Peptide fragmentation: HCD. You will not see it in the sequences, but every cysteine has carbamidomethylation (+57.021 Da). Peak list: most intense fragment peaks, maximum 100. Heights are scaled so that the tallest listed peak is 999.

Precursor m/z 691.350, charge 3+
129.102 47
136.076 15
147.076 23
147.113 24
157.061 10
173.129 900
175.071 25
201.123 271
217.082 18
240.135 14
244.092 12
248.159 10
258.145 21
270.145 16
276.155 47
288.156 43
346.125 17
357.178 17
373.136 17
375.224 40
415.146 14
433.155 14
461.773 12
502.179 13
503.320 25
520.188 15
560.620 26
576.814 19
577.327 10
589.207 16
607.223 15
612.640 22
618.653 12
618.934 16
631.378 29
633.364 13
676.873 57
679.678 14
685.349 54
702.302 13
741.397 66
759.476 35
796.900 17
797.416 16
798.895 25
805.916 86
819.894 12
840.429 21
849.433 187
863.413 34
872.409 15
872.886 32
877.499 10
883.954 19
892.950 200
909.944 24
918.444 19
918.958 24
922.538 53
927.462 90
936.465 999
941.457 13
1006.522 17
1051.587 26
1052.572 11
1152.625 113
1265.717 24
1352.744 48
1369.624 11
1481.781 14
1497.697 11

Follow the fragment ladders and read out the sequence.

The neutral mass calculated from the precursor m/z 691.350 and charge 3+ is 2071.028 Da.

y-ion ladder, read starting at the C-terminus, from H2O plus a proton (19.018):
y1 147.113: +128.095 = K
y2 276.155: +129.042 = E
y3 375.224: +99.069 = V
y4 503.320: +128.096 = K
y5 631.378: +128.058 = Q
y6 759.476: +128.098 = K
y7 922.538: +163.062 = Y
y8 1051.587: +129.049 = E
y9 1152.625: +101.038 = T
y10 1265.717: +113.092 = L/I
y11 1352.744: +87.027 = S
y12 1481.781: +129.037 = E
From the final y ion to the whole peptide (MH+): 590.25 = a gap that this step does not resolve

Here is the b series, read from the N-terminus and starting from a proton (1.007):
b2 201.123: +200.116 = a gap (could be L/I + S, or T + V, in either order)
b3 288.156: +87.033 = S

The complement of y 1481.781 lies 303.11 from b 288.156: a gap that this step does not resolve

Reading, N- to C-terminus: [200.116]S[303.11]ESLTEYKQKVEK (unresolved stretches are given as masses). Leu and Ile weigh the same, so both are written L.

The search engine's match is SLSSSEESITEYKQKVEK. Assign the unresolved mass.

SL accounts for the 200.116 gap (calc. 200.116).
SSE accounts for the 303.11 gap (calc. 303.107).
Whole peptide: calculated 2071.032 Da, measured 2071.028.

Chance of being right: 99%
Ions assigned: 936.47 (y16++) | 173.13 (a2) | 201.12 (b2) | 892.95 (y15++) | 849.43 (y14++) | 1152.63 (y9) | 927.46 (y16-H2O++) | 805.92 (y13++) | 741.40 (y12++) | 676.87 (y11++) | 685.35 (p-H2O+++) | 922.54 (y7) | 1352.74 (y11) | 276.16 (y2) | 129.10 (y1-H2O) | 288.16 (b3) | 375.22 (y3) | 759.48 (y6) | 631.38 (y5) | 1051.59 (y8) | 175.07 (internal SS) | 503.32 (y4) | 1265.72 (y10) | 147.11 (y1) | 147.08 (internal SS-CO) | 840.43 (y14-H2O++) | 258.15 (y2-H2O) | 883.95 (y15-H2O++) | 576.81 (y9++) | 217.08 (internal SE) | 357.18 (b4-H2O) | 346.13 (internal SEE) | 270.15 (b3-H2O) | 136.08 (imm. Y) | 1481.78 (y12) | 433.16 (internal SSEE) | 702.30 (b7-H2O) | 633.36 (y10++) | 461.77 (y7++) | 157.06 (internal SS-H2O)